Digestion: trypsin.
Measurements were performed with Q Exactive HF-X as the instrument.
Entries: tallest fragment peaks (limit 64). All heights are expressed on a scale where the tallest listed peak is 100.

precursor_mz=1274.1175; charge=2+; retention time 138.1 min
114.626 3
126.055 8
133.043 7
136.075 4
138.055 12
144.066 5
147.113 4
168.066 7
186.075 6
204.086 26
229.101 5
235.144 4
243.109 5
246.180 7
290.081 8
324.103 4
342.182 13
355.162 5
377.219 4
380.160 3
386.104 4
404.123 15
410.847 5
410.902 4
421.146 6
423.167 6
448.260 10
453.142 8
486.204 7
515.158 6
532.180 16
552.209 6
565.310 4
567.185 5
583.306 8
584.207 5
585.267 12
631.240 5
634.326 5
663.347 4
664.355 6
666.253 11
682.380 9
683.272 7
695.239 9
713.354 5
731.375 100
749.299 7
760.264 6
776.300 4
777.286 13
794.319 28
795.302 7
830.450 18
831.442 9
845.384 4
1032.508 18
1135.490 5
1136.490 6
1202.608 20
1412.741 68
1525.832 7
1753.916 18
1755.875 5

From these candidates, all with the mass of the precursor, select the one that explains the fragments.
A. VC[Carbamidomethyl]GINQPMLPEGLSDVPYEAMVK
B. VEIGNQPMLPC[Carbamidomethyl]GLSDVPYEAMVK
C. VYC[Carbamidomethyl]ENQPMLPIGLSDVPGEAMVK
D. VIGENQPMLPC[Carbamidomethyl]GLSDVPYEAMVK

C.

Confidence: high, 99%
What each peak is: 147.11: y1 | 246.18: y2 | 377.22: y3 | 448.26: y4 | 634.33: y6 | 731.38: y7 | 830.45: y8 | 1032.51: y10 | 1202.61: y12 | 1412.74: y14 | 1525.83: y15 | 1753.92: y17 | 423.17: b3 | 552.21: b4 | 666.25: b5 | 794.32: b6 | 1135.49: b9 | 713.35: y7-H2O | 776.30: b6-H2O | 777.29: b6-NH3 | 235.14: a2 | 229.10: PM internal | 243.11: NQ internal | 290.08: C[Carbamidomethyl]E internal | 324.10: YC[Carbamidomethyl] internal | 342.18: PML internal | 355.16: PGEA internal | 404.12: C[Carbamidomethyl]EN internal | 453.14: YC[Carbamidomethyl]E internal | 486.20: PGEAM internal | 532.18: C[Carbamidomethyl]ENQ internal | 567.19: YC[Carbamidomethyl]EN internal | 583.31: PIGLSD internal | 585.27: PGEAMV internal | 133.04: Imm-C(cam) | 136.08: Imm-Y | 1136.49: b9 isotope